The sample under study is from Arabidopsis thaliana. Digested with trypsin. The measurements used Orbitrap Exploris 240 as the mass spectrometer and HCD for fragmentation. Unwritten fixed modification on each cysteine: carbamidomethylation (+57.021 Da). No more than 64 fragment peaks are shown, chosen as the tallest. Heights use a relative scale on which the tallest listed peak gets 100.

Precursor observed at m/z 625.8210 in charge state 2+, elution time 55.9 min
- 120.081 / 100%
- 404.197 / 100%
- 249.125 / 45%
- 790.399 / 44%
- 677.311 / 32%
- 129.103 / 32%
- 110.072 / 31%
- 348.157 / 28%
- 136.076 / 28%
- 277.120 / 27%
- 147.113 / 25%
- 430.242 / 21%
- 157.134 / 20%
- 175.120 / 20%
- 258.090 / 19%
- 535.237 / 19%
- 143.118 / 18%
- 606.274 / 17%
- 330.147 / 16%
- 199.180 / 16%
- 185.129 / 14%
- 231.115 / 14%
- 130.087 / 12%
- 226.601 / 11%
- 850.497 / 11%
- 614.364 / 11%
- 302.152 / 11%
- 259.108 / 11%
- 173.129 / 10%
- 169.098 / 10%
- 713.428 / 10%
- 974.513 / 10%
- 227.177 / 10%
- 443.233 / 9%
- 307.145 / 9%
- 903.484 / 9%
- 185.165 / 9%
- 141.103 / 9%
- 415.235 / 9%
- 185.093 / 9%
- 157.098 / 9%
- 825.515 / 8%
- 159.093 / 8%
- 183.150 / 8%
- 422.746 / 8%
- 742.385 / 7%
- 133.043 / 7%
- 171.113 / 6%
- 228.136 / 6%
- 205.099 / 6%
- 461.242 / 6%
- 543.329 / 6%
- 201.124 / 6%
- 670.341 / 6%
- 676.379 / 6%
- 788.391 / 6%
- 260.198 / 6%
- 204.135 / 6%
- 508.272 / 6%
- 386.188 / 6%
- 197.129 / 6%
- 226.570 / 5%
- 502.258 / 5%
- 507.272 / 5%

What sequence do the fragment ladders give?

Converting the precursor at m/z 625.8210 (2+) to neutral mass gives 1249.627 Da.

y series, C-terminal residue first, counted from water plus a proton (19.018):
y1 147.113: +128.095 = K
y2 307.145: +160.032 = C(+57.02)
y3 404.197: +97.052 = P
y4 535.237: +131.040 = M
y5 606.274: +71.037 = A
y6 677.311: +71.037 = A
y7 790.399: +113.088 = L/I
y8 903.484: +113.085 = L/I
y9 974.513: +71.029 = A
MH+ exceeds the last y ion by 276.12, corresponding to tentatively E + F, order unknown

In the b series, reading runs from the N-terminus and begins at a proton (1.007):
b2 277.120: +276.113 = tentatively E + F, order unknown
b3 348.157: +71.037 = A
b4 461.242: +113.085 = L/I

Result: (276.113 Da)ALLAAMPCK, incomplete where a mass is shown. Leu and Ile weigh the same, so both are written L.

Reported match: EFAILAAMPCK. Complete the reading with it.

276.113: EF, 276.111 by calculation
The peptide's calculated mass is 1249.620 Da.

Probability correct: 0.99
Peaks accounted for:
  120.081 F immonium
  129.103 y1-H2O
  130.087 y1-NH3
  133.043 C(cam) immonium
  147.113 y1
  157.134 int. AI-CO
  185.129 int. AI
  199.180 int. IL-CO
  227.177 int. IL
  249.125 a2
  258.090 int. PC
  259.108 b2-H2O
  277.120 b2
  307.145 y2
  330.147 b3-H2O
  348.157 b3
  386.188 y3-H2O
  404.197 y3
  443.233 b4-H2O
  461.242 b4
  535.237 y4
  606.274 y5
  677.311 y6
  790.399 y7
  903.484 y8
  974.513 y9